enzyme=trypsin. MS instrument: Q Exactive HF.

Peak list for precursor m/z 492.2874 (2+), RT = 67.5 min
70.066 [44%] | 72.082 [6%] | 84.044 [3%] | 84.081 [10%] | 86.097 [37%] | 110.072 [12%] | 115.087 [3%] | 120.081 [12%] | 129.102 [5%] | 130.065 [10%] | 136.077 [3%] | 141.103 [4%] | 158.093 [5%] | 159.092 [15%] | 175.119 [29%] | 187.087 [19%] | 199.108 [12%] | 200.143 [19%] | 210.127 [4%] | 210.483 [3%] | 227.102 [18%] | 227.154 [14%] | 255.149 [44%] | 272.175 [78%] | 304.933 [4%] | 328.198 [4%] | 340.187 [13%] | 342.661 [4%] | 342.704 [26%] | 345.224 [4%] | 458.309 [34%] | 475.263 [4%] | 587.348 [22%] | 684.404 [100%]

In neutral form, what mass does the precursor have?
982.560 Da = 2 × (m/z − 1.00728).

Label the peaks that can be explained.
70.066 [immonium P]; 72.082 [immonium V]; 84.044 [immonium E-H2O]; 86.097 [immonium L/I]; 158.093 [y1-NH3]; 159.092 [immonium W]; 175.119 [y1]; 199.108 [int. PE-CO]; 227.102 [int. PE]; 272.175 [a2]; 328.198 [y3-NH3]; 340.187 [int. IPE]; 342.704 [y6^2+]; 345.224 [y3]; 458.309 [y4]; 587.348 [y5]; 684.404 [y6]

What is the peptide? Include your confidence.
WIPELVAR
ID confidence: very strong

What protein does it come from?
methylmalonate-semialdehyde dehydrogenase (CoA acylating) (DPMN_094828, A0A9D4L5R8), residues 320 to 327.